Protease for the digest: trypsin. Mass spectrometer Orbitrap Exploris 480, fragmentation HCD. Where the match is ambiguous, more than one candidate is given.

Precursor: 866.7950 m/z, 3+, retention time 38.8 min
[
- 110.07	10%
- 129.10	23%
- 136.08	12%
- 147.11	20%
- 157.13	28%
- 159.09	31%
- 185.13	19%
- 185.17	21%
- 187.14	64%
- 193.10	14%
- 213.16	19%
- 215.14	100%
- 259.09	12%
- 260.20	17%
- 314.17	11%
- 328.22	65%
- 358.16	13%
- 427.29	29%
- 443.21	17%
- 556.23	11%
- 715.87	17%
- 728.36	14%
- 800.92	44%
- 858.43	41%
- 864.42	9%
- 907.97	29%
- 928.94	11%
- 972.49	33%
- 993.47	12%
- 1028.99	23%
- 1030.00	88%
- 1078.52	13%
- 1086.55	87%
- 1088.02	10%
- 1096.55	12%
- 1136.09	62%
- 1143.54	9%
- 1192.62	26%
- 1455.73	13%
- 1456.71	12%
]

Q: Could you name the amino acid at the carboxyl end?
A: K = lysine.

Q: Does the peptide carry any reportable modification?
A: Nope.

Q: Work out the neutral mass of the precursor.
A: The expression (m/z − 1.00728) × 3 evaluates to 2597.363 Da.

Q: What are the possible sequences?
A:
- TLIVLDEVDGLSGNDDRGGVAEIIK | 99%

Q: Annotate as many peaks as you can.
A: {"y1": 147.11, "y2": 260.20, "y3++": 187.14, "y14++": 715.87, "y16++": 800.92, "y17++": 858.43, "y18++": 907.97, "y19++": 972.49, "y20++": 1030.00, "y21++": 1086.55, "y22++": 1136.09, "y23++": 1192.62, "b2": 215.14, "b3": 328.22, "b4": 427.29, "y1-H2O": 129.10, "IV-CO internal": 185.17, "IV internal": 213.16, "AEI internal": 314.17, "LDE internal": 358.16}